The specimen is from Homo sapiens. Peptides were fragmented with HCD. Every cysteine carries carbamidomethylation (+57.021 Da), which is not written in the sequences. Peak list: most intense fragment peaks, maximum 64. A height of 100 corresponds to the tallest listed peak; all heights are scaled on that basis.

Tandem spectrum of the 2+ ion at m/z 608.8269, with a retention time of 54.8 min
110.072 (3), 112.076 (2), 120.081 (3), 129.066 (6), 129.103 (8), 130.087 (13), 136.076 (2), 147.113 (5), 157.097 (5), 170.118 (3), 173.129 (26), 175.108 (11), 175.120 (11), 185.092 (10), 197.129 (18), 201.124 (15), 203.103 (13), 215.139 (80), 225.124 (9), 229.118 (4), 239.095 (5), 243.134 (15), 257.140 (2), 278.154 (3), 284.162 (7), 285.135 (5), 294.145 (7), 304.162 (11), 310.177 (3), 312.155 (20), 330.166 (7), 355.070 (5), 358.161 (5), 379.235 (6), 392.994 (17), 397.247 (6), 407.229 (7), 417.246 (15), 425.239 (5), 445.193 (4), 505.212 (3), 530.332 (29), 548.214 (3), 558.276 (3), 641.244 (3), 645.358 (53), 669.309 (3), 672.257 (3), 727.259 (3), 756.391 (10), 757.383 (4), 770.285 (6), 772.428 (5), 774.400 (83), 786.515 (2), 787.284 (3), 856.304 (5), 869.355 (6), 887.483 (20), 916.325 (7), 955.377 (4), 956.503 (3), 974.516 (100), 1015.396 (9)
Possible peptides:
* EISLEDLIER, almost certain, 99%
Chemical formula: C52H89N13O20
Error: +3.7 ppm
Bond coverage: 8 of 9
Protein's organism: Homo sapiens
Precursor neutral mass: 1215.639 Da
Order not shown by the fragments: E1-I2
Fragment ions:
y1 175.120
y2 304.162
y3 417.246
y4 530.332
y5 645.358
y6 774.400
y7 887.483
y8 974.516
b2 243.134
b3 330.166
y6-H2O 756.391
y8-H2O 956.503
b2-H2O 225.124
b3-H2O 312.155
b4-H2O 425.239
b6-H2O 669.309
a2 215.139
int IS-CO 173.129
int IS 201.124
int DL 229.118
int LED 358.161
int SLED 445.193